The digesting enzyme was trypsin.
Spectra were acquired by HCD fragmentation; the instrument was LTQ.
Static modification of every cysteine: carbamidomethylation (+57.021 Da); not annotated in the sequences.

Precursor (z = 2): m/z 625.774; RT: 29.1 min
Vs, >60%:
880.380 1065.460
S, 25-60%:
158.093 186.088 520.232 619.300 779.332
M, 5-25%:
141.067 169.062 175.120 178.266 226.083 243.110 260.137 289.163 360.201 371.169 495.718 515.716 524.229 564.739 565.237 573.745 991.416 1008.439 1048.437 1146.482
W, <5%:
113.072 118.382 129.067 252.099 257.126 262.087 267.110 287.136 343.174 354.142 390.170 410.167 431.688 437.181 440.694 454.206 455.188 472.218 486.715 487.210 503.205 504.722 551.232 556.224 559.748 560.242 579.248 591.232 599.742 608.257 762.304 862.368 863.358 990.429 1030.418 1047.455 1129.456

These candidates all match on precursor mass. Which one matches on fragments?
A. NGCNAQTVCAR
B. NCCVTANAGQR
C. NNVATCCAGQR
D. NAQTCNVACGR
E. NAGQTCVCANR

Candidate E.

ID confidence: 99%
Peak assignments:
ion	m/z
internal AG	129.067
a2	158.093
b2-NH3	169.062
y1	175.120
b2	186.088
b3-NH3	226.083
b3	243.110
internal AGQ	257.126
internal TC	262.087
internal GQT	287.136
y2	289.163
y3-NH3	343.174
b4-NH3	354.142
y3	360.201
b4	371.169
y6++	390.170
y7-H2O++	431.688
y7++	440.694
b5-H2O	454.206
b5-NH3	455.188
b5	472.218
y8-H2O++	495.718
y4-NH3	503.205
y8++	504.722
y4	520.232
y9-H2O++	524.229
y10-H2O++	559.748
y10-NH3++	560.242
y5	619.300
y6-NH3	762.304
y6	779.332
y7-H2O	862.368
y7-NH3	863.358
y7	880.380
y8-H2O	990.429
y8-NH3	991.416
y8	1008.439
y9-H2O	1047.455
y9-NH3	1048.437
y9	1065.460